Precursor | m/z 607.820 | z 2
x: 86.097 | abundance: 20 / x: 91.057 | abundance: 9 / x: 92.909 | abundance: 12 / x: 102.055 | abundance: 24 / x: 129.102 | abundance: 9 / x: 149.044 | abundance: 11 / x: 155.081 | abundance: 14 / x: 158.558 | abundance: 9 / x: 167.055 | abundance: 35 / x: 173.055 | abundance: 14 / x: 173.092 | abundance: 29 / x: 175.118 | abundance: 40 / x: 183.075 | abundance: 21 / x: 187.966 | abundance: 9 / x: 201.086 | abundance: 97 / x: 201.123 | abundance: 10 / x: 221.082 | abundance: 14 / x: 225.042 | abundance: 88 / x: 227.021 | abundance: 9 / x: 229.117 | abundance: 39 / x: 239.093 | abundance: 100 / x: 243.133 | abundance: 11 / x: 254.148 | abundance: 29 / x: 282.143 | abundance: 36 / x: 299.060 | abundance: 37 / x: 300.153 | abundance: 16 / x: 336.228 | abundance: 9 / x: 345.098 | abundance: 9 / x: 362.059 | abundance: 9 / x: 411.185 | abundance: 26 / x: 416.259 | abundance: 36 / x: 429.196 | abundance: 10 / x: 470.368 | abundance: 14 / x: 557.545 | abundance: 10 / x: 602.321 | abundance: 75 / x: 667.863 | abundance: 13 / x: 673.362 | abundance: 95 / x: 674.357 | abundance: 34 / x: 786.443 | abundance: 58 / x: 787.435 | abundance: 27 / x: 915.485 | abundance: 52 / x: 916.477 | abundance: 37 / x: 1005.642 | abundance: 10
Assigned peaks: immonium L/I 86.10, a1 102.06, a2 173.09, y1 175.12, b2-18 183.08, b2 201.09, int. VE-28 201.12, int. VE 229.12, int. EL 243.13, b3-18 282.14, b3 300.15, b4-18 411.19, y4 416.26, b4 429.20, y6 602.32, y7 673.36, y8 786.44, y9 915.49
Sequences that fit: {"EAVELAGEGIAR": "almost certain, 99%"}
PTMs: none
Elemental formula: C51H87N15O19
Matched intensity: 55%
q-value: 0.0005
Source protein: Uncharacterized protein (NITMOv2_0744, A0A0K2G8B8)
Order not fixed by the main ion series: E1-A2, G7-E8, G9-A11

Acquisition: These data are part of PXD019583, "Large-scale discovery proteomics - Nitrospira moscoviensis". Species: Nitrospira moscoviensis. Recorded for this sample: run type: fraction series; strain: M-1; genome: NZ_CP011801.1; material: cells; medium: NOB mineral salts medium with nitrite; setting: membrane bioreactor, steady state; extract: soluble protein fraction, high pH reversed-phase fractionated; fraction: high pH fraction 1. The peptides come from proteins digested with trypsin. The peptides were measured on Q Exactive.